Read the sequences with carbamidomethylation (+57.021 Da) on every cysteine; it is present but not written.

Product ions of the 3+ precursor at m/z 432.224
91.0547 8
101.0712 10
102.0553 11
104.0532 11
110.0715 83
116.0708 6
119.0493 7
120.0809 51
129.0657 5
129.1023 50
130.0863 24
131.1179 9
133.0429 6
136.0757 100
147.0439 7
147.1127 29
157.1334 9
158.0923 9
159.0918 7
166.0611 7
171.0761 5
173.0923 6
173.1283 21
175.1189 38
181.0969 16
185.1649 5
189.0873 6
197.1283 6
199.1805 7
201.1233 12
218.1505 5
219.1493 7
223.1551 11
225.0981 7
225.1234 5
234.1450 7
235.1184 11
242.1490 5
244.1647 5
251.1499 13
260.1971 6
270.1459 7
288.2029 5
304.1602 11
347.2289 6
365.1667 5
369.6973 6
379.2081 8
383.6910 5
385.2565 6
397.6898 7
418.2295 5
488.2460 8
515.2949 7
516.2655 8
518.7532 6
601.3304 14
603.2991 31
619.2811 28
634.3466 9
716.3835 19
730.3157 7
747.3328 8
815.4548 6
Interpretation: YQSTVISHGFR (very strong)
Mods: none
Formula: C58H87N17O17
Theoretical neutral mass: 1293.6466 Da
Explained intensity: 47%
Protein's organism: Ovis aries
Measured neutral mass: 1293.650 Da
What each peak is: 175.1189 = y1, 379.2081 = y3, 516.2655 = y4, 603.2991 = y5, 716.3835 = y6, 815.4548 = y7, 158.0923 = y1-NH3, 171.0761 = internal ST-H2O, 173.1283 = internal TV-CO, 189.0873 = internal ST, 201.1233 = internal TV, 225.0981 = internal SH, 101.0712 = imm. Q, 110.0715 = imm. H, 120.0809 = imm. F, 136.0757 = imm. Y

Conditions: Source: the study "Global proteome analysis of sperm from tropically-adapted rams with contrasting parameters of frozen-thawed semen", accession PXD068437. The sample was sourced from Ovis aries. Sample conditions: strain: hair sheep. Protease used: trypsin. The spectra were recorded on Q Exactive Plus.